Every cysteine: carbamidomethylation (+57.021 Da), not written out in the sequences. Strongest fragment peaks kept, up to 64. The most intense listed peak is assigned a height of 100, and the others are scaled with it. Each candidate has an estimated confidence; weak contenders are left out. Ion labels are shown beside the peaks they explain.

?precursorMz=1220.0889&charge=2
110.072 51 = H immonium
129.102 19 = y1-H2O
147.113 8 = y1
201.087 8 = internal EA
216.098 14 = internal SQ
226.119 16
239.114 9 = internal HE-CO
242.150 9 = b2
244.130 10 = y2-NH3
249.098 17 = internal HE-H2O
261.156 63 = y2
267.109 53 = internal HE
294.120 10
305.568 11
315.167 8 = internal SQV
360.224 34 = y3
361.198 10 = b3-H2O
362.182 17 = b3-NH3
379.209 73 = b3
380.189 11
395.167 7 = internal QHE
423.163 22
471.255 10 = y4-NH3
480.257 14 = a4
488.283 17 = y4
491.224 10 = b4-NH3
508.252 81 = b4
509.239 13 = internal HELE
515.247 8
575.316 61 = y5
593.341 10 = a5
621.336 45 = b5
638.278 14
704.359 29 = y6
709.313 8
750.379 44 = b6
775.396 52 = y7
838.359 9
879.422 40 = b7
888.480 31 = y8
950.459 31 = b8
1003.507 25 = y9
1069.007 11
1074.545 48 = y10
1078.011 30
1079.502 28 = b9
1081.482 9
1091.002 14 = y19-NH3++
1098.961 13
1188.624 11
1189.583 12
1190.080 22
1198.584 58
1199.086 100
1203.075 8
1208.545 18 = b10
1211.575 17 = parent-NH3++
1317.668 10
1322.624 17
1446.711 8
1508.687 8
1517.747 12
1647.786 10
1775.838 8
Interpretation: IQHELEEAEER(cit)ADIAESQVNK - about even; alternatively LQHELEEAEER(cit)ADIAESQVNK - about even

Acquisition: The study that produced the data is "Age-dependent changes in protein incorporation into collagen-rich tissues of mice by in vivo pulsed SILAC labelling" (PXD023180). Source species: Mus musculus. Sample details: treatment: pulsed SILAC heavy lysine diet. Digestion enzyme: trypsin. These are HCD spectra.